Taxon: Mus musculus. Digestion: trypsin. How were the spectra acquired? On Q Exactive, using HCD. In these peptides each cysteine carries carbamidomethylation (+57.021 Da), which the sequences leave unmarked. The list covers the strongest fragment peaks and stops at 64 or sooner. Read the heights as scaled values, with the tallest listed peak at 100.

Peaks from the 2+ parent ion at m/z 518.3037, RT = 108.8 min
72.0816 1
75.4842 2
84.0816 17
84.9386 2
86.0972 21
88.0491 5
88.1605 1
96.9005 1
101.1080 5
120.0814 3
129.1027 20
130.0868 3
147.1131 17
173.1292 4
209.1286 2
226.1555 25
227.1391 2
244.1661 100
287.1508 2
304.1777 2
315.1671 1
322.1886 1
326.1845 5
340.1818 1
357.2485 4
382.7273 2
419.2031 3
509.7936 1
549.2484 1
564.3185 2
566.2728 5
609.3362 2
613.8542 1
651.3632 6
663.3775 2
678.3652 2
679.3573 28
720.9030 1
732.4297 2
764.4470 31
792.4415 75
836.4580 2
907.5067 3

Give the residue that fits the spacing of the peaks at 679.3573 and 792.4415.
Difference 113.0842, in line with leucine or isoleucine (L/I) (residue mass 113.0841).

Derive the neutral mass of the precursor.
1034.593 Da [(m/z − 1.00728) × 2].

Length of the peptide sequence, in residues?
It has 8 residues.

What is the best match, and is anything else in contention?
FRDFLLPK
P(correct): 99%
Next best: nothing close

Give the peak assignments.
y2 (244.1661) | b6 (792.4415) | a6 (764.4470) | b5 (679.3573) | y2-H2O (226.1555) | immonium L/I (86.0972) | y1-H2O (129.1027) | y1 (147.1131) | immonium K-NH3 (84.0816) | a5 (651.3632) | b4 (566.2728) | immonium K (101.1080) | y3 (357.2485) | b3 (419.2031) | y1-NH3 (130.0868) | immonium F (120.0814) | b2-NH3 (287.1508) | y2-NH3 (227.1391) | b2 (304.1777) | y6 (732.4297) | b5 2+ (340.1818) | prec-NH3 2+ (509.7936) | b4-NH3 (549.2484)

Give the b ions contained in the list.
b2, b3, b4, b5 and b6.